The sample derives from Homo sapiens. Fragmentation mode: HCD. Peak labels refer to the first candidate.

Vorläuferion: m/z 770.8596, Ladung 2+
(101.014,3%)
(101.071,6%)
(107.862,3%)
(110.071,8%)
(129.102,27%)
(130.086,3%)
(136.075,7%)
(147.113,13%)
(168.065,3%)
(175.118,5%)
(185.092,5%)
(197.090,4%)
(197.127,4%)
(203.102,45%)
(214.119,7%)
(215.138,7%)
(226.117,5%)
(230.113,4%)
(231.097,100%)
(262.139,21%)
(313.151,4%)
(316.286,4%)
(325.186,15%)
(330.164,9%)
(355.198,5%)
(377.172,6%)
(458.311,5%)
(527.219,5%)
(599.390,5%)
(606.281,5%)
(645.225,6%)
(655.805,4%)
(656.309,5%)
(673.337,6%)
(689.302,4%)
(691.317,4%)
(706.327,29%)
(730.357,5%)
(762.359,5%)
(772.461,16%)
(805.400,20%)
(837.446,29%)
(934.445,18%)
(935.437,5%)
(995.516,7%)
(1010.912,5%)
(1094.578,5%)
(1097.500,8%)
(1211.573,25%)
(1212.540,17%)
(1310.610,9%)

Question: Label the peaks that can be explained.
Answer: y1-H2O+ (129.102); y1-NH3+ (130.086); immonium Y (136.075); y1+ (147.113); a2+ (203.102); internal VN (214.119); b2+ (231.097); y2+ (262.139); b3+ (330.164); y3+ (377.172); y10++ (606.281); y11++ (655.805); y11++ isotope (656.309); y6-NH3+ (689.302); y6+ (706.327); prec-NH3++ (762.359); y7+ (805.400); y8+ (934.445); y9+ (1097.500); y10+ (1211.573); y11+ (1310.610)

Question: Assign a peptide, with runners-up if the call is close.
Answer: TEVNYEVSNKDDK, 99%

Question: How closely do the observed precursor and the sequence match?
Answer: The error is -0.4 ppm, given a calculated m/z of 770.8599.

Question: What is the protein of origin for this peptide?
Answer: Caspase-8 (CASP8, Q14790), residues 444 to 456.